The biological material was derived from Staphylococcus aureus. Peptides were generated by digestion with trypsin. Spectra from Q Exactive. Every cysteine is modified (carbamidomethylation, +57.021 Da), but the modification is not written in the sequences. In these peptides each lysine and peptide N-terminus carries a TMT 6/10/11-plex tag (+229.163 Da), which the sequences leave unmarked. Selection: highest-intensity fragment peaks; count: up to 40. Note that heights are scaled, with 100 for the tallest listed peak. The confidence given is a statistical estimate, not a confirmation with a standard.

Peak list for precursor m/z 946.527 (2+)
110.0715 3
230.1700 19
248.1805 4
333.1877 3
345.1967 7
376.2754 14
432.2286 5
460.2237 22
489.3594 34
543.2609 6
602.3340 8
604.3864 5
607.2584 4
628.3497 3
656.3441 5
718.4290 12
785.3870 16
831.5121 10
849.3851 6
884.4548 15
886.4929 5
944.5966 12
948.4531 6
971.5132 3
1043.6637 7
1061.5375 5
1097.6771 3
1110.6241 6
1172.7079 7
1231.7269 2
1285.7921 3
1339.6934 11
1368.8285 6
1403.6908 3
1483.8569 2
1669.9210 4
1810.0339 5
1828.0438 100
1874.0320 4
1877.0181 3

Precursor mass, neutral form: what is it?
1891.039 Da, i.e. (m/z − 1.00728) × 2.

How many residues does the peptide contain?
12 residues in total.

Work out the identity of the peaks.
y1 = 376.28, y2 = 489.36, y3 = 604.39, y4 = 718.43, y5 = 831.51, y6 = 944.60, y7 = 1043.66, y8 = 1172.71, y9 = 1285.79, b1 = 345.20, b2 = 460.22, b3 = 607.26, b5 = 849.39, b6 = 948.45, b7 = 1061.54, b10 = 1403.69, y10-CH4SO = 1368.83, y11-CH4SO = 1483.86, b3-CH4SO = 543.26, b4-CH4SO = 656.34, b5-CH4SO = 785.39, b6-CH4SO = 884.45, b8-CH4SO = 1110.62, b10-CH4SO = 1339.69, a2 = 432.23, whole tag = 230.17

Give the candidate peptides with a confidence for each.
#1 DDM(ox)IEVLINDLK | 99%

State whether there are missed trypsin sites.
No, none.

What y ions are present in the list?
y1, y2, y3, y4, y5, y6, y7, y8 and y9.